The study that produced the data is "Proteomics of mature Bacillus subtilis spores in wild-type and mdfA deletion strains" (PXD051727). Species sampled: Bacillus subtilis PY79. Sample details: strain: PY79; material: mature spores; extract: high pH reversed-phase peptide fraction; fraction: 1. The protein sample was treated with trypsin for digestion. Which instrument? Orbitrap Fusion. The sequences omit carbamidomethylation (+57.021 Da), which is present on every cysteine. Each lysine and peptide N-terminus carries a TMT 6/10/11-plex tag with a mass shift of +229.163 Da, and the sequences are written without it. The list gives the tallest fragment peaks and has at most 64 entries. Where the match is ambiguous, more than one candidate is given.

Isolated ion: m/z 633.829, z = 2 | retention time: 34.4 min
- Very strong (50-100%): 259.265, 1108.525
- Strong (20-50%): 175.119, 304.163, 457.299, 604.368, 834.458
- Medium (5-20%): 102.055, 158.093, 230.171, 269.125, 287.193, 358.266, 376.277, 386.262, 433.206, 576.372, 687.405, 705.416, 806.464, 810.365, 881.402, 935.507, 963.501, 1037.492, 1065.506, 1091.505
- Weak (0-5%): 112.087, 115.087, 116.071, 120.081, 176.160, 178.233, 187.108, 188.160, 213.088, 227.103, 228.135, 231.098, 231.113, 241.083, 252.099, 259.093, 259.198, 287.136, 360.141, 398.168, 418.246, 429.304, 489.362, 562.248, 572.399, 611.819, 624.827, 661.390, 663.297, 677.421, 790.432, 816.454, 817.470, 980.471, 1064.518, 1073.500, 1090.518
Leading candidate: GVAFTEEER
Match confidence: very high
Calculated monoisotopic mass: 1265.6455 Da
Intensity explained: 56%
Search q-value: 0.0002
From protein: NAD-dependent malic enzyme 3 (malS, O34389)
Taxon: Bacillus subtilis
Neutral mass: 1265.643 Da
Fragment assignments:
m/z 175.119: y1
m/z 304.163: y2
m/z 433.206: y3
m/z 562.248: y4
m/z 663.297: y5
m/z 810.365: y6
m/z 881.402: y7
m/z 980.471: y8
m/z 287.193: b1
m/z 386.262: b2
m/z 457.299: b3
m/z 604.368: b4
m/z 705.416: b5
m/z 834.458: b6
m/z 963.501: b7
m/z 158.093: y1-NH3
m/z 287.136: y2-NH3
m/z 687.405: b5-H2O
m/z 816.454: b6-H2O
m/z 259.198: a1
m/z 358.266: a2
m/z 429.304: a3
m/z 576.372: a4
m/z 677.421: a5
m/z 806.464: a6
m/z 935.507: a7
m/z 624.827: prec-H2O++
m/z 213.088: internal TE-H2O
m/z 231.098: internal TE
m/z 241.083: internal EE-H2O
m/z 259.093: internal EE
m/z 360.141: internal TEE
m/z 102.055: immonium E
m/z 112.087: immonium R-NH3
m/z 120.081: immonium F
m/z 230.171: cleaved tag